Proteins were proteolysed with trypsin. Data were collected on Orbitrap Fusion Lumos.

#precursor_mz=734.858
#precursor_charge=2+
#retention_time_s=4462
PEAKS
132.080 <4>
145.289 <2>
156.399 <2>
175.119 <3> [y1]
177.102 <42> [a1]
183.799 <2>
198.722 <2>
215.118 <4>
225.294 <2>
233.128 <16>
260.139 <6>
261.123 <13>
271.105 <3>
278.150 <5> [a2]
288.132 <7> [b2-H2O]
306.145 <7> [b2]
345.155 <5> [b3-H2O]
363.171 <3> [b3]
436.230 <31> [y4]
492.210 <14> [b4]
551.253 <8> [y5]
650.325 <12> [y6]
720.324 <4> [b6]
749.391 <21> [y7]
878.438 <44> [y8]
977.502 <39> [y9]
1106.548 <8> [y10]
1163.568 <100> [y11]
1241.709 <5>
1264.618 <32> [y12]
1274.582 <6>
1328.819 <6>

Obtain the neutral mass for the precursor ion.
It comes to 1467.701 Da, via (m/z − 1.00728) × 2.

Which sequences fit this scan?
(cam)-FTGEVEVVDGGFR - strong

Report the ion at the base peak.
m/z 1163.568: y11, the last 11 residues (GEVEVVDGGFR), charge 1+.

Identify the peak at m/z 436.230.
That's y4 at m/z 436.230, in other words the last 4 residues (GGFR), charge 1+.

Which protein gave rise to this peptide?
Glyceraldehyde-3-phosphate dehydrogenase (gapA, P0A038), residues 54 to 66 (other genes whose proteins hold it: 10).

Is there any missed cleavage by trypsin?
Zero missed sites.